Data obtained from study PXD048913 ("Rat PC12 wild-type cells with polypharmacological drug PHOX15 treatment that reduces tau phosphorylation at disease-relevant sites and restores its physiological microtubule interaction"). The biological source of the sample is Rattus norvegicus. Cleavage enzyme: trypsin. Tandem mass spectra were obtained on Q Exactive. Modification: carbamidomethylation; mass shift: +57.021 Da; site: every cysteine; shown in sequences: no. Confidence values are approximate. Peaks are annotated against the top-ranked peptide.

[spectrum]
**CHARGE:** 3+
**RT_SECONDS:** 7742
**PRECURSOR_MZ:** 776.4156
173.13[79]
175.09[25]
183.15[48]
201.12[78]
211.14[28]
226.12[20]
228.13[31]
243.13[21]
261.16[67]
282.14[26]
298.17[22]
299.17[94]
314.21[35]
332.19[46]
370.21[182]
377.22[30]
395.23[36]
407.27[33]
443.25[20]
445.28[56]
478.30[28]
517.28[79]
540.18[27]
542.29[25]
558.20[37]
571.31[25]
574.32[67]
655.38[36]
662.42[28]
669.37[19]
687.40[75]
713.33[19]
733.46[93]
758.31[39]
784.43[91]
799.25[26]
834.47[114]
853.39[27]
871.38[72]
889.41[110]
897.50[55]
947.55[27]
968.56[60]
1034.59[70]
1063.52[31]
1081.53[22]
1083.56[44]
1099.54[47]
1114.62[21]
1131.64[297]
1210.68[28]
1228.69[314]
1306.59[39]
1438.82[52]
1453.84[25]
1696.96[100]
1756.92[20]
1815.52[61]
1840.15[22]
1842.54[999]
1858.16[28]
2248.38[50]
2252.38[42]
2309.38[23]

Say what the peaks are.
261.16 y2+
332.19 y3+
574.32 y5+
687.40 y6+
834.47 y7+
947.55 y8+
1034.59 y9+
1131.64 y10+
1228.69 y11+
1438.82 y13+
1756.92 y16+
201.12 b2+
314.21 b3+
443.25 b4+
571.31 b5+
889.41 b8+
1099.54 b10+
1114.62 y10-NH3+
1210.68 y11-H2O+
713.33 b6-H2O+
1081.53 b10-H2O+
173.13 a2+
282.14 internal-PPS
298.17 internal-PSI
299.17 internal-LAN
395.23 internal-LPPS
542.29 internal-PPSIF
655.38 internal-PPSIFL

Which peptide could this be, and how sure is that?
1. SLIEQCSAPLPPSIFLELANK: 99%

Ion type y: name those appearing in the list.
y2, y3, y5, y6, y7, y8, y9, y10, y11, y13 and y16.

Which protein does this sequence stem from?
Farnesyl pyrophosphate synthase (Fdps, P05369), residues 327 to 347; it is shared, with other genes numbering 1.

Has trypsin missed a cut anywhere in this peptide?
None present.

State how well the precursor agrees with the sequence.
The theoretical value, m/z 776.4154, yields a relative error of +0.3 ppm.